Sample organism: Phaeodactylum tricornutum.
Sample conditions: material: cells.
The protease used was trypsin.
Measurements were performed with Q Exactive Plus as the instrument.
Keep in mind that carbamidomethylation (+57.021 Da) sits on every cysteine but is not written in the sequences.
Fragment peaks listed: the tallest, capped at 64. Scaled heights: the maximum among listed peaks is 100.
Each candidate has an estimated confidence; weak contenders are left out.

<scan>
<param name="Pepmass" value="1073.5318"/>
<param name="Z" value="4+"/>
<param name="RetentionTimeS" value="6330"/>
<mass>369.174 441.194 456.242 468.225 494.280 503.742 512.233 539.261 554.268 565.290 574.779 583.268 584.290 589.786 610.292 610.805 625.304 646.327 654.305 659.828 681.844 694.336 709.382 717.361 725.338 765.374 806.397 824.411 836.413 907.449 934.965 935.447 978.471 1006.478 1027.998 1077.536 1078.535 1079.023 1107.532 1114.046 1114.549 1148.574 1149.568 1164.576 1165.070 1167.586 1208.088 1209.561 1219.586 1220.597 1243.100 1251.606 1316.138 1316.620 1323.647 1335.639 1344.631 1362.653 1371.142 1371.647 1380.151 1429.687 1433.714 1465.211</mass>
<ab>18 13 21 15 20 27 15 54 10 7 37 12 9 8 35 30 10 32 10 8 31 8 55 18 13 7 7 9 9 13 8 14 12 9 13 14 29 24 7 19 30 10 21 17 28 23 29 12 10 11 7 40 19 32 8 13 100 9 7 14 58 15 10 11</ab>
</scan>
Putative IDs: {"ITPQP(+15.99)GVDPVEAAAAVAGESSTATWTVVWTDLLTACDRYR": "20%", "ITP(+15.99)QPGVDPVEAAAAVAGESSTATWTVVWTDLLTACDRYR": "15%", "another sequence or form": "65%"}
Same sequence; the site is what is uncertain.
Neutral mass: 4290.098 Da
Assigned peaks, assuming the first: 494.280 is y3+, 1167.586 is y9+, 584.290 is y9++, 934.965 is y15++, 1027.998 is y16++, 1078.535 is y17++, 1114.046 is y18++, 1164.576 is y19++, 1208.088 is y20++, 1251.606 is y21++, 1316.138 is y22++, 1344.631 is y23++, 1380.151 is y24++, 1429.687 is y25++, 1465.211 is y26++, 709.382 is b7+, 824.411 is b8+, 1149.568 is b11+, 1220.597 is b12+, 1433.714 is b15+, 1243.100 is y21-NH3++, 1335.639 is y23-H2O++, 1371.142 is y24-H2O++, 1371.647 is y24-NH3++, 806.397 is b8-H2O+, 369.174 is internal GVDP, 441.194 is internal DPVE, 1114.549 is y18++ 13C, 1165.070 is y19++ 13C